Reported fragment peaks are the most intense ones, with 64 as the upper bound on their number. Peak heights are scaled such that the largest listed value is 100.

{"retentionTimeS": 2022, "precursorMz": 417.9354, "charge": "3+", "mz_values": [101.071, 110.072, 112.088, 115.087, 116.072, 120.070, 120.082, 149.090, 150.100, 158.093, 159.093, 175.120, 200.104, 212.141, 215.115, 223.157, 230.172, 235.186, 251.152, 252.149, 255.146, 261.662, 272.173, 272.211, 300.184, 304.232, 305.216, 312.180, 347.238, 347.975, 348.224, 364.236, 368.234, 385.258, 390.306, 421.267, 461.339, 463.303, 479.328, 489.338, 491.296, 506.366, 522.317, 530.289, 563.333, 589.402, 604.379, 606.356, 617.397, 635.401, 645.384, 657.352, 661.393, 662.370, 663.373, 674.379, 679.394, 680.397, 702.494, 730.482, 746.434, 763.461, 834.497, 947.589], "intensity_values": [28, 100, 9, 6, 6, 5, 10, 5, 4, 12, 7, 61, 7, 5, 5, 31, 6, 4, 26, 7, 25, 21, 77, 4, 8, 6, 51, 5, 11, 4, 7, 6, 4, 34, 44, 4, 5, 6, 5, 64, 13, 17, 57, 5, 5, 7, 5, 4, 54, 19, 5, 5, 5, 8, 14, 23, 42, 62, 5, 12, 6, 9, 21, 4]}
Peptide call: (tmtpro)-LAQIHIPR (prob. 0.99)
PTMs: a TMTpro tag on the N-terminus | Theoretical neutral mass: 1250.7784 Da | Intensity explained: 69% | Cleavages seen: 7 of 7 | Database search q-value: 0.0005
Explained peaks:
imm(Q) 101.071
imm(H) 110.072
imm(R-NH3) 112.088
y1-NH3 158.093
y1 175.120
int. AQ 200.104
int. IH-CO 223.157
int. IH 251.152
y2-NH3 255.146
y4^2+ 261.662
y2 272.173
intact tag 305.216
int. IHI 364.236
y3-NH3 368.234
y3 385.258
a1 390.306
a2 461.339
b2 489.338
y4 522.317
a3 589.402
b3 617.397
y5 635.401
b4 730.482
y6-NH3 746.434
y6 763.461
y7 834.497

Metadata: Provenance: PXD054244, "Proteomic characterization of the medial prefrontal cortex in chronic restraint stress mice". Taxon: Mus musculus. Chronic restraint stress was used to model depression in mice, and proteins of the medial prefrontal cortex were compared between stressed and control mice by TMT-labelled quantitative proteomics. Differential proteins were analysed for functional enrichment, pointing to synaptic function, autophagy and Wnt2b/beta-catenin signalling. Sample details: material: medial prefrontal cortex. Digestion: trypsin. These spectra were measured on Orbitrap Fusion Lumos.